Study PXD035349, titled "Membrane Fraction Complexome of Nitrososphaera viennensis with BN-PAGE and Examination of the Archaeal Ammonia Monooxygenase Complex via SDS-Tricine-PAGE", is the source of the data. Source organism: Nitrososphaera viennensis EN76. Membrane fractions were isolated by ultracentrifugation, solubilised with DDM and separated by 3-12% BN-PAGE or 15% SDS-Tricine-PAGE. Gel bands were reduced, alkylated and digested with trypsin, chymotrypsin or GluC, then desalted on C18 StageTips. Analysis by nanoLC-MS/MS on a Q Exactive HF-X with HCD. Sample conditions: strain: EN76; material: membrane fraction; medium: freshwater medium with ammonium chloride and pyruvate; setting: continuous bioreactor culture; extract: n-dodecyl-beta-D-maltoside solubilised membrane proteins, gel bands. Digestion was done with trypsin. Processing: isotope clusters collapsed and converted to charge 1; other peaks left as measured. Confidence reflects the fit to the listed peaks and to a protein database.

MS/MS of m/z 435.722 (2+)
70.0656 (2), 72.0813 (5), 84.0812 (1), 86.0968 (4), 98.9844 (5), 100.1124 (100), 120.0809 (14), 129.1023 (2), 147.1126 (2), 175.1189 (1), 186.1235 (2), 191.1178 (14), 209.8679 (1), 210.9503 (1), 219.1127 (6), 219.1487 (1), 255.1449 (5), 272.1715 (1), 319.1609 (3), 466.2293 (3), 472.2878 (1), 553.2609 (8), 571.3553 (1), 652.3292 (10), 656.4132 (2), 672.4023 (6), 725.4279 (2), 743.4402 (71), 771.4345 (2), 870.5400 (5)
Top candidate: AFVSFGDK
Reliability: secure, 99%
Not ruled out: none in contention
Elemental formula: C41H59N9O12 | Explained intensity: 24% | Cleavages seen: 5 of 7 | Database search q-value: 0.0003 | Source protein: Small ribosomal subunit protein eS4 (rps4e, A0A060HNA0) | Precursor neutral mass: 869.429 Da | Residues whose order the peaks leave open: A1-F2, G6-D7
Fragment annotation: 72.0813 [imm. V], 84.0812 [imm. K-NH3], 120.0809 [imm. F], 129.1023 [y1-H2O], 147.1126 [y1], 191.1178 [a2], 219.1127 [b2], 319.1609 [y3], 466.2293 [y4], 553.2609 [y5], 652.3292 [y6]